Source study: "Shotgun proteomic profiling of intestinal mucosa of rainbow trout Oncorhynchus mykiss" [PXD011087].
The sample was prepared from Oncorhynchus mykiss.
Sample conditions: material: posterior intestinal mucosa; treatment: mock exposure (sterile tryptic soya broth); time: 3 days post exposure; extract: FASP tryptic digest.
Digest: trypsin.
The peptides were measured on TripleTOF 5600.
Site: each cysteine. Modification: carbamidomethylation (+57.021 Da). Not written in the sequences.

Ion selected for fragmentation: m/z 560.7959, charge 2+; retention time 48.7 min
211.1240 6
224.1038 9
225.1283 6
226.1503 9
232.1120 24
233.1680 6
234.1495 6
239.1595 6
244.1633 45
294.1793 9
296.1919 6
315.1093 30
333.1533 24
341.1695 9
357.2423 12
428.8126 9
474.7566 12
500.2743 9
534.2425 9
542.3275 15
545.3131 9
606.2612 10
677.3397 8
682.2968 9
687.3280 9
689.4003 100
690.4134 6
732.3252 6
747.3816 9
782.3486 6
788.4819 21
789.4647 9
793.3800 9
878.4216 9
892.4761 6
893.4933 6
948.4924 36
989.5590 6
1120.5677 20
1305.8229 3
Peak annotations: 244.1633 -> y2 +PK | 542.3275 -> y5 +GQL | 689.4003 -> y6 +F | 788.4819 -> y7 +V | 948.4924 -> y8 +C | 474.7566 -> y8²⁺ | 315.1093 -> b3-H2O | 333.1533 -> internal-FGQ
Hits:
1) ATCVFGQLPK (0.99)
Calculated mass: 1119.5747 Da | Precursor mass error: +2.3 ppm | Explained intensity: 51% | Backbone bonds with an ion: 5 of 9